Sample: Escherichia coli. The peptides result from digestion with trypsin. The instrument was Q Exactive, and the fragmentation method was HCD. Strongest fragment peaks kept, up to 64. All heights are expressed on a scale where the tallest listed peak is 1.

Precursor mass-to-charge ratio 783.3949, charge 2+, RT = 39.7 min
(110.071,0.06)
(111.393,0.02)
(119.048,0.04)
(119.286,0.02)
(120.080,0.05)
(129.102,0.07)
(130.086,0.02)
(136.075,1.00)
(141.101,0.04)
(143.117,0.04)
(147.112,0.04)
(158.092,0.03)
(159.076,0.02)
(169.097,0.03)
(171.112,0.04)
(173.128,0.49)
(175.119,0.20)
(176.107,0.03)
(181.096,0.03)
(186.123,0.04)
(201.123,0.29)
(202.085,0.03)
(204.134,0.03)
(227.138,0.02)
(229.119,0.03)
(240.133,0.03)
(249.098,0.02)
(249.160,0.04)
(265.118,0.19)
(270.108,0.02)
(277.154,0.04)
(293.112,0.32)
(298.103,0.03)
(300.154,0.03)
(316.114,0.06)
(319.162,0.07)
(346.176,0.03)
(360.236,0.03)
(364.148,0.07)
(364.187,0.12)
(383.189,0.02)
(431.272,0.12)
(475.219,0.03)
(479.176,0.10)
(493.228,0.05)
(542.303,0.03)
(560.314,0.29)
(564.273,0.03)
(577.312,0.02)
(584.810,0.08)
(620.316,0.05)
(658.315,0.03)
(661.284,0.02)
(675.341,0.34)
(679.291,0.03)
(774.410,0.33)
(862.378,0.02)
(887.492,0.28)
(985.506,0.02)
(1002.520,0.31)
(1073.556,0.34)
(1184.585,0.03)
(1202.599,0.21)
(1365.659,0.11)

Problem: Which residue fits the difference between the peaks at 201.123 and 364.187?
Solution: Observed difference: 163.064. Matching residue: tyrosine (Y). Residue mass: 163.063.

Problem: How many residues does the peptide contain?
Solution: The peptide is 13 residues long.

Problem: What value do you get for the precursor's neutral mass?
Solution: Neutral mass = 2 × (m/z − 1.00728) = 1564.775 Da.

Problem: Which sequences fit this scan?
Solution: SLYEADLVDEAK(+57.02)R (high)

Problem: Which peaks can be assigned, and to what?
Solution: 136.08 = immonium Y, 173.13 = a2, 675.34 = y5, 1073.56 = y9, 774.41 = y6, 293.11 = int(YE), 1002.52 = y8, 560.31 = y4, 201.12 = b2, 887.49 = y7, 1202.60 = y10, 175.12 = y1, 265.12 = int(YE-CO), 364.19 = b3, 431.27 = y3, 1365.66 = y11, 479.18 = int(YEAD), 364.15 = int(YEA), 316.11 = int(EAD), 493.23 = b4, 249.16 = int(LY-CO), 277.15 = int(LY), 1184.59 = y10-H2O, 360.24 = y2, 475.22 = b4-H2O, 346.18 = b3-H2O, 679.29 = b6, 158.09 = y1-NH3, 300.15 = int(ADL), 542.30 = y4-H2O, 298.10 = int(EAD-H2O), 658.32 = y5-NH3, 229.12 = int(DL), 661.28 = b6-H2O

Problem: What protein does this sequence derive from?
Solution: Phosphoglycerate kinase (pgk, Q8XD03), residues 232 to 244.

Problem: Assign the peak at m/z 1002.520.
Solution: The peak at m/z 1002.520 is y8: the last 8 residues (DLVDEAKR), charge 1+.

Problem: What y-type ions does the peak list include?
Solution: y1, y2, y3, y4, y5, y6, y7, y8, y9, y10 and y11.